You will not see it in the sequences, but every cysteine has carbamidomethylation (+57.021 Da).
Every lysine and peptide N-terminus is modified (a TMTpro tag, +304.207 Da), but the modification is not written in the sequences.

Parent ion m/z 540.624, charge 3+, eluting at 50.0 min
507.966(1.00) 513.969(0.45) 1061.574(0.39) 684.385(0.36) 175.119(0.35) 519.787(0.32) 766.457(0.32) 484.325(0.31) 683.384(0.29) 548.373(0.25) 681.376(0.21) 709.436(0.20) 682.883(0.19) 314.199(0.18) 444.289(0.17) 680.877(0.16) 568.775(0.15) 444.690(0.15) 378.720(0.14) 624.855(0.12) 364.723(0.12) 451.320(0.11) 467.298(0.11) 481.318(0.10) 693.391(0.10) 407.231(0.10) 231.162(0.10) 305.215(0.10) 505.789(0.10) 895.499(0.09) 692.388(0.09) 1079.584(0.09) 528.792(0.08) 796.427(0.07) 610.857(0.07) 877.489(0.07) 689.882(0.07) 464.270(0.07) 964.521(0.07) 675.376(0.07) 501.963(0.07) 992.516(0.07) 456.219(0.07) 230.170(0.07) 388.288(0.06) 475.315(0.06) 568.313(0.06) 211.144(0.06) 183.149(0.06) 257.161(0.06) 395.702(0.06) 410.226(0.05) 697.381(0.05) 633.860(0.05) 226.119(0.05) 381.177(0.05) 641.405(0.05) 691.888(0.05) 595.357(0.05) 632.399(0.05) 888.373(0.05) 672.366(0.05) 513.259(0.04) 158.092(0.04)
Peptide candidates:
1. RPS[+79.9663]EGPQPLVR, 99%
Neutral mass: 1618.850 Da
Peak annotations: precursor-H3PO4³⁺ at 507.966, y(10)-H3PO4 at 1061.574, y(1) at 175.119, b(7)-H3PO4²⁺ at 519.787, y(7) at 766.457, y(4) at 484.325, y(6) at 709.436, b(3)-H3PO4²⁺ at 314.199, b(7)²⁺ at 568.775, b(4)-H3PO4²⁺ at 378.720, b(9)-H3PO4²⁺ at 624.855, y(4)-NH3 at 467.298, b(5)-H3PO4²⁺ at 407.231, b(1)²⁺ at 231.162, tag ion at 305.215, y(8) at 895.499, y(8)-H2O at 877.489, y(9)-H3PO4 at 964.521, b(5)²⁺ at 456.219, b(8)-H3PO4²⁺ at 568.313, internal PL at 211.144, internal PL-CO at 183.149, y(2)-NH3 at 257.161, internal PQ at 226.119, y(5)-NH3 at 595.357, y(1)-NH3 at 158.092

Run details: Organism(s): Homo sapiens. Recorded for this sample: material: cortical organoids. The protease used was trypsin. Which instrument and fragmentation? Orbitrap Fusion Lumos and HCD.